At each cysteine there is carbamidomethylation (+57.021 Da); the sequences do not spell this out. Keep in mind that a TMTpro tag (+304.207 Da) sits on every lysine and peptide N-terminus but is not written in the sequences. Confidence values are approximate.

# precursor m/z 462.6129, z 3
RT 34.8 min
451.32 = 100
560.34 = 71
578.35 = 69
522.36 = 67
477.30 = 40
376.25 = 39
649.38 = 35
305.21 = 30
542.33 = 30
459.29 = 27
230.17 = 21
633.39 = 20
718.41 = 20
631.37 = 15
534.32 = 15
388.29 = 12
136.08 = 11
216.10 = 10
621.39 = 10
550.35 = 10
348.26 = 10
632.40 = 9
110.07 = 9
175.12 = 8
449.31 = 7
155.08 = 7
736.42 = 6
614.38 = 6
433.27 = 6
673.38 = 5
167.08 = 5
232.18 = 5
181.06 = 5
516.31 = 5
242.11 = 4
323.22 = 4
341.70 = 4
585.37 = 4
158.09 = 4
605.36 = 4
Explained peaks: y1 at 451.32 | y2 at 522.36 | b1 at 376.25 | b2 at 477.30 | b3 at 578.35 | b4 at 649.38 | b5 at 736.42 | y3-H2O at 632.40 | y3-NH3 at 633.39 | b2-H2O at 459.29 | b3-H2O at 560.34 | b4-H2O at 631.37 | b5-H2O at 718.41 | a1 at 348.26 | a2 at 449.31 | a3 at 550.35 | a4 at 621.39 | int SQ at 216.10 | intact tag at 305.21
Suggested sequence: ATTASQAK
Assignment confidence: 99%
PTMs: only the fixed ones | Precursor error: -0.2 ppm | Bond coverage: 7 of 7 | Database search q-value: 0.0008 | Species: Mus musculus | Precursor neutral mass: 1384.817 Da | Residues the ladder does not order: none

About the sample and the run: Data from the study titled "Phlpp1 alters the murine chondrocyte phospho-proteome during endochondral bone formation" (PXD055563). Taxon: Mus musculus. Conditions of this sample: material: chondrocytes; extract: total protein (unenriched); fraction: 09. The protease used was trypsin. Instrument used: Orbitrap Fusion Lumos.